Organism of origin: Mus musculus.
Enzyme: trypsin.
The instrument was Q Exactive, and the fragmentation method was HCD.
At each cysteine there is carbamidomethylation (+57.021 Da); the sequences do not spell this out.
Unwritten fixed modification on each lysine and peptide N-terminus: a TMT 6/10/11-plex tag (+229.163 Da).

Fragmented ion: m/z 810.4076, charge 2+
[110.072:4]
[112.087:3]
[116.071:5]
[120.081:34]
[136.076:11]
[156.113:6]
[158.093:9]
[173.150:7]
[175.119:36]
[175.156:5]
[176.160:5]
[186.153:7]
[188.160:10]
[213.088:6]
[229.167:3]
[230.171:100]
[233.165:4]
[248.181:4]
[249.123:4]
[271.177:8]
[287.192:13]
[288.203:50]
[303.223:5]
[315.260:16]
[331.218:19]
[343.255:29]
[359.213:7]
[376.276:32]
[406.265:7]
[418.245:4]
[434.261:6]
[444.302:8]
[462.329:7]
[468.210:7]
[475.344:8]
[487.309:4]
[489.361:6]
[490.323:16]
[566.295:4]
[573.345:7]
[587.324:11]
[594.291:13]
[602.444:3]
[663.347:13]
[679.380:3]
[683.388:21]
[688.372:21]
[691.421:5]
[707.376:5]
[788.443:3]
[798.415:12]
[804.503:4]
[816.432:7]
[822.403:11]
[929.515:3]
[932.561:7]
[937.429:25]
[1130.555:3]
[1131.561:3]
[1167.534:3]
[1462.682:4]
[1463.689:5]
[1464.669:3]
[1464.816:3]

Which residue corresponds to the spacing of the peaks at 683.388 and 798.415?
Delta = 115.027; match: aspartate (D) (residue mass 115.027).

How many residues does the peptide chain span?
Residues: 11.

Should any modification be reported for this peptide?
No modifications to list.

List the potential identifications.
#1 GFCIDDFTFLR	99%

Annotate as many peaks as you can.
230.171  tag ion
288.203  y2
175.119  y1
120.081  immonium F
937.429  b6
683.388  y5
287.192  b1
594.291  b3
798.415  y6
822.403  b5
158.093  y1-NH3
271.177  y2-NH3
406.265  a2
434.261  b2
707.376  b4
566.295  a3
418.245  y3-NH3
1167.534  b8-H2O
112.087  immonium R-NH3
679.380  a4

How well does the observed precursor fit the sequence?
Error -0.6 ppm vs. calculated m/z 810.4081.

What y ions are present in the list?
y1, y2, y5 and y6.